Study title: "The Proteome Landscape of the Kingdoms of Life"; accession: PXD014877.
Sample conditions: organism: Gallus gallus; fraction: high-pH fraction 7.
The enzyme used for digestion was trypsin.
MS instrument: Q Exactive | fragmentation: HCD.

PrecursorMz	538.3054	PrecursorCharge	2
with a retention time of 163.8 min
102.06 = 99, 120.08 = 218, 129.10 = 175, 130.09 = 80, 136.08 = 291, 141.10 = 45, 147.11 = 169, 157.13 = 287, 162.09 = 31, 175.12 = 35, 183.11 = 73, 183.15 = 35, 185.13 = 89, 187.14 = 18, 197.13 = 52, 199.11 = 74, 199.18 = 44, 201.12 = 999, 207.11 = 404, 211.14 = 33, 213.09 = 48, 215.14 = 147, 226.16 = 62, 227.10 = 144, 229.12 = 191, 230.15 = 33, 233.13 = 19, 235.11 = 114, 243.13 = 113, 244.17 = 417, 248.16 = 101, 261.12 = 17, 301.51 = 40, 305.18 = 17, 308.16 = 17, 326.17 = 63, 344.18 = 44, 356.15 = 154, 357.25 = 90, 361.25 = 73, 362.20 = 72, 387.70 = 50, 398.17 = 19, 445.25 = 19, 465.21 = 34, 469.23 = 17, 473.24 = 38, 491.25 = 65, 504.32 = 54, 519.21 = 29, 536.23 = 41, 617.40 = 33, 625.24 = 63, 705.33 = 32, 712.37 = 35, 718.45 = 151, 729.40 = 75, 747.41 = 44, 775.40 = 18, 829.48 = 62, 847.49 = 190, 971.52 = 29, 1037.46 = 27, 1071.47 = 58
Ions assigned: 102.06 [immonium E]; 120.08 [immonium F]; 129.10 [y1-18]; 130.09 [y1-17]; 147.11 [y1]; 183.15 [internal LP-28]; 187.14 [internal TL-28]; 197.13 [internal TL-18]; 201.12 [a2]; 211.14 [internal LP]; 215.14 [internal TL]; 226.16 [y2-18]; 229.12 [b2]; 243.13 [internal LE]; 244.17 [y2]; 326.17 [internal LET-18]; 344.18 [internal LET]; 357.25 [y3]; 491.25 [internal ETLF]; 504.32 [y4]; 617.40 [y5]; 718.45 [y6]; 829.48 [y7-18]; 847.49 [y7]
Proposed sequence: DLETLFLPK (prob. 99%)
Molecular formula: C51H82N10O15
Bonds covered: 7 of 8
Neutral mass: 1074.596 Da
Residues the ladder does not order: D1-L2